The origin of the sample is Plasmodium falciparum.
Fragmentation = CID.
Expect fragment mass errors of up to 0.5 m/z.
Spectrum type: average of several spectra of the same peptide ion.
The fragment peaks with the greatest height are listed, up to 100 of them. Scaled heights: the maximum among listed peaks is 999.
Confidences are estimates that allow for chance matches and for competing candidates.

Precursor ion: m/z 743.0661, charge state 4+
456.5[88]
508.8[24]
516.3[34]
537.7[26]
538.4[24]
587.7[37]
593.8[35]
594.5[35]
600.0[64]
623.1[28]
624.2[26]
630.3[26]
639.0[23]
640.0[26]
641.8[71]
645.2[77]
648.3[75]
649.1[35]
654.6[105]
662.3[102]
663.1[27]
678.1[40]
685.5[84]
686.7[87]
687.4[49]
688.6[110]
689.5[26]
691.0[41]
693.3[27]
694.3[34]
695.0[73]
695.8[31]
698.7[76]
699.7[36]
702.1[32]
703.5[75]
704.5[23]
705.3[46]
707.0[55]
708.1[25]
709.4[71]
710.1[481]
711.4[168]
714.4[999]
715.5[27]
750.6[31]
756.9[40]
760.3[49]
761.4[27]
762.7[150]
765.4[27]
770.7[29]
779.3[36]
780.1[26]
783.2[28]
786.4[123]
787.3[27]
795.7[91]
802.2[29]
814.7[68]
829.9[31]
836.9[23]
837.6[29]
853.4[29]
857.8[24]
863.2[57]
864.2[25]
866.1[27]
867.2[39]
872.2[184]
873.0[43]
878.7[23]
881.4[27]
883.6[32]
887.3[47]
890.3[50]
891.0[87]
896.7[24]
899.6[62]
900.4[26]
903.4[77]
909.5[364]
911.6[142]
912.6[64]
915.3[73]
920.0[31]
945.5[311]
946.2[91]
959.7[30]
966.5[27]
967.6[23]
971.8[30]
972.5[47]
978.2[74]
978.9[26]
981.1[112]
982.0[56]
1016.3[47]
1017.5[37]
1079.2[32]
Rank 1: S[Phospho]DHEMY[Phospho]DNIDAGASQTYPVQAGAIKK - possible, 55%; else S[Phospho]DHEMYDNIDAGAS[Phospho]QTYPVQAGAIKK - unlikely, 15%; else S[Phospho]DHEMYDNIDAGASQT[Phospho]YPVQAGAIKK - unlikely, 10%; else SDHEMY[Phospho]DNIDAGASQT[Phospho]YPVQAGAIKK - unlikely, 5%
Positional isomers that this scan does not fully resolve.
Ions assigned for the first candidate: 456.5 y9++; 516.3 y5; 786.4 y16-H2O++; 795.7 y16++; 909.5 y18++; 911.6 y9; 912.6 y9 iso1; 981.1 b17-H3PO4++